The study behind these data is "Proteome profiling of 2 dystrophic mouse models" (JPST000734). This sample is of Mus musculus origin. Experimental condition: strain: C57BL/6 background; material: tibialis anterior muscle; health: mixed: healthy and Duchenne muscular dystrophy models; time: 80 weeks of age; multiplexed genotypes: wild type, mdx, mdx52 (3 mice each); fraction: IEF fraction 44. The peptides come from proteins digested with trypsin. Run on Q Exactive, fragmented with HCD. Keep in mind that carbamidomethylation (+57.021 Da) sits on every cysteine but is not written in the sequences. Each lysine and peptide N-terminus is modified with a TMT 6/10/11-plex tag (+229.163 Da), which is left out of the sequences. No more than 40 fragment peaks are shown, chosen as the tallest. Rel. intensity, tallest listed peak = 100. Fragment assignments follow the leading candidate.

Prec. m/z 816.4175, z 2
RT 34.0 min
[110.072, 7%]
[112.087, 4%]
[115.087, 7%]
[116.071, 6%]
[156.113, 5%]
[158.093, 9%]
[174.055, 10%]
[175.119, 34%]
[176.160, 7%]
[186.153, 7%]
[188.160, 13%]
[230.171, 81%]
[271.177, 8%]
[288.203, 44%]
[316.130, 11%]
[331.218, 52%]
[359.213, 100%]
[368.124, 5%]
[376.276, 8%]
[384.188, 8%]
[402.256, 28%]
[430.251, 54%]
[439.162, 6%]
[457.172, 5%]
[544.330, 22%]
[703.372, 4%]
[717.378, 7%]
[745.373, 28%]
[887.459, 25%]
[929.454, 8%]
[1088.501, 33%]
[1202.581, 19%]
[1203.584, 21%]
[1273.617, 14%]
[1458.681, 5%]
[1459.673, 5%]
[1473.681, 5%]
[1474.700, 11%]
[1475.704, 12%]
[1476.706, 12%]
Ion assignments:
- 175.12: y_1 +R
- 288.20: y_2 +I
- 703.37: y_6
- 887.46: y_8 +PS
- 1202.58: y_10 +PW(diox)
- 1273.62: y_11 +A
- 359.21: b_1 +E
- 430.25: b_2 +A
- 745.37: b_4 +PW(diox)
- 929.45: b_6 +PS
- 158.09: y_1-NH3
- 271.18: y_2-NH3
- 1088.50: y_9-NH3
- 331.22: a_1
- 402.26: a_2
- 717.38: a_4
- 316.13: PW(diox) internal
- 384.19: PSAQ internal
- 112.09: immonium R-NH3
- 230.17: whole tag
- 1203.58: y_10 13C
Match: EAPW(diox)PSAQSEIR
Match probability: 90%
Molecular formula: C68[13C]4H111N18[15N]O24; Theoretical neutral mass: 1630.8154 Da; Mass error: +3.1 ppm; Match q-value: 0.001; Protein's organism: Mus musculus; Residues the ladder does not order: P3-W4, P5-S6, A7-E10